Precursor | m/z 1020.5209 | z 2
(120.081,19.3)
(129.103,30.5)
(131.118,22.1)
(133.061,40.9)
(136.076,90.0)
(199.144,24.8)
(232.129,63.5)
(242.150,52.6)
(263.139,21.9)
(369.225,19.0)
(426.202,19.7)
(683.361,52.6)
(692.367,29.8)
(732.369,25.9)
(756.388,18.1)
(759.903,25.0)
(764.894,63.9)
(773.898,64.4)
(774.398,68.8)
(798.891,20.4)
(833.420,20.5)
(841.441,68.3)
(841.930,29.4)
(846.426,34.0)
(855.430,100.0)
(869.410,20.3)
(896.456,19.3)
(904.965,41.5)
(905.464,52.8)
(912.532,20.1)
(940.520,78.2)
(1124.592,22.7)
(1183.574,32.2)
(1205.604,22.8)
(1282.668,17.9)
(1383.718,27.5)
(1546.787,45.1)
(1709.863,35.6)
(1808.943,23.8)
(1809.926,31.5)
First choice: LQSGDALRVPSGTTYYVVN
How sure: confident, 99%
Formula: C90H142N24O30
Precursor error: -2.5 ppm
Bond coverage: 8 of 18
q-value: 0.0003
Neutral mass: 2039.027 Da
Order taken from the database: L1-Q2, S3-V9, P10-T13
Fragment matches:
| m/z | ion |
|---|---|
| 133.061 | y1 |
| 136.076 | Y immonium |
| 199.144 | int(VV) |
| 232.129 | y2 |
| 242.150 | b2 |
| 263.139 | int(YV) |
| 426.202 | int(YYV) |
| 683.361 | b14-H2O++ |
| 692.367 | b14++ |
| 764.894 | b15-H2O++ |
| 773.898 | b15++ |
| 774.398 | b15++ iso1 |
| 846.426 | b16-H2O++ |
| 855.430 | b16++ |
| 896.456 | b17-NH3++ |
| 904.965 | b17++ |
| 905.464 | b17++ iso1 |
| 912.532 | a9 |
| 940.520 | b9 |
| 1282.668 | b13 |
| 1383.718 | b14 |
| 1546.787 | b15 |
| 1709.863 | b16 |

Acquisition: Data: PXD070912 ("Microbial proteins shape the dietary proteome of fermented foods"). The sample: material: tempeh; extract: SDS lysate, S-Trap tryptic peptides. Digestion of the proteins employed trypsin. Tandem mass spectra were obtained on Orbitrap Exploris 480 by means of HCD fragmentation.